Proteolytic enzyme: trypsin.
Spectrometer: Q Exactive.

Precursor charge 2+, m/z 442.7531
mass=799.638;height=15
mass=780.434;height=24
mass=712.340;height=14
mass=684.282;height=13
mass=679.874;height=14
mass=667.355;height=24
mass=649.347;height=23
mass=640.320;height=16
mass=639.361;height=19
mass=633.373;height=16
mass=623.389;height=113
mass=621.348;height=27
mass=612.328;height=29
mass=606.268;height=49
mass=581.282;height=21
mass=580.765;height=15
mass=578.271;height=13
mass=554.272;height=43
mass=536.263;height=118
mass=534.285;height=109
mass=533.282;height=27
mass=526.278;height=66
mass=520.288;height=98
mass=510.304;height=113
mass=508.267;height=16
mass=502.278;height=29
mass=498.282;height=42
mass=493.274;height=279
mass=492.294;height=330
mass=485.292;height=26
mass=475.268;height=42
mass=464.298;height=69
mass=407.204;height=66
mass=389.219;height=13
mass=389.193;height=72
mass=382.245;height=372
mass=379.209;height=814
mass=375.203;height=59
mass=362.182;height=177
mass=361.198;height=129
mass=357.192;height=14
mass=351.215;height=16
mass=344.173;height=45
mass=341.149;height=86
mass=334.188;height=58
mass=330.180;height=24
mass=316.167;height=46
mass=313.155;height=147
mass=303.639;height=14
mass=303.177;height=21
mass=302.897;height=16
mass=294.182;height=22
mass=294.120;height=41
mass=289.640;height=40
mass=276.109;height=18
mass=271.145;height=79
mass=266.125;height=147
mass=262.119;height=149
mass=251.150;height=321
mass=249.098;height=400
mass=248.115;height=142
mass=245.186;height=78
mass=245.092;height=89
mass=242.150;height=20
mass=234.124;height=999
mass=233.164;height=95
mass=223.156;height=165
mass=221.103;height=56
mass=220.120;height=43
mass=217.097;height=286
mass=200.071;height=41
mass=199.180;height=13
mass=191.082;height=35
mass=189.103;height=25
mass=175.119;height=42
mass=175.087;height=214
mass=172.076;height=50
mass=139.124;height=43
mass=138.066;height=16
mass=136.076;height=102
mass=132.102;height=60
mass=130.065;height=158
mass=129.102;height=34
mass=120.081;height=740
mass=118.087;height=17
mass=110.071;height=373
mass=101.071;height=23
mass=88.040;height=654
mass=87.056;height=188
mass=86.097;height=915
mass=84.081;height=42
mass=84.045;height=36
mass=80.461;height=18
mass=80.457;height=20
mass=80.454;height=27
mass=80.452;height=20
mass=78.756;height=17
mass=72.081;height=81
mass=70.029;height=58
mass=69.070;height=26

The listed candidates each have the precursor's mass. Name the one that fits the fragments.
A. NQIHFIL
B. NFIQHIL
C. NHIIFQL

B.

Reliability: 0.99
Fragment assignments: imm Q-NH3 84.045, imm L/I 86.097, a1 87.056, imm Q 101.071, imm H 110.071, imm F 120.081, y1 132.102, int(HI-CO) 223.156, a2 234.124, int(IQ) 242.150, b2-NH3 245.092, y2 245.186, int(HI) 251.150, b2 262.119, int(QH) 266.125, b3-H2O 357.192, b3 375.203, int(IQH) 379.209, y3 382.245, int(FIQ) 389.219, y4-H2O 492.294, y4-NH3 493.274, y4 510.304, int(FIQH) 526.278, a5 612.328, y5 623.389, b5 640.320